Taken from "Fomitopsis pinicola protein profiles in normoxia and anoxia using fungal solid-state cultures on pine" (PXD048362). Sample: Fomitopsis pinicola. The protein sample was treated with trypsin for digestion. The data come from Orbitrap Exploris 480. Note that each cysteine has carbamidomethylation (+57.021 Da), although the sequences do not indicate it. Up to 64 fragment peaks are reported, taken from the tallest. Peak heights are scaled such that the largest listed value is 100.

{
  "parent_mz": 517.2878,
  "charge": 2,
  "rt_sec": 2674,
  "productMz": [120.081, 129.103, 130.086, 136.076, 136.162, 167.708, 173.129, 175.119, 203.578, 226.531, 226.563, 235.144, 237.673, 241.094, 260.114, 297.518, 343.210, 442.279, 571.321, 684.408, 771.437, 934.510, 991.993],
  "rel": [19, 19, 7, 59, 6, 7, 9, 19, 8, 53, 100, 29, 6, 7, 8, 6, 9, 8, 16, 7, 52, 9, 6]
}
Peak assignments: 175.12 (y_1 +R), 343.21 (y_3 +PA), 442.28 (y_4 +V), 571.32 (y_5 +E), 684.41 (y_6 +L), 771.44 (y_7 +S), 934.51 (y_8 +Y), 235.14 (a_2), 136.08 (immonium Y)
What it could be: {"VYSLEVPAR": "good"}
Monoisotopic mass: 1032.5604 Da
Mass error: +0.6 ppm
Share of listed intensity explained: 44%
Measured neutral mass: 1032.561 Da
Residues the ladder does not order: P7-A8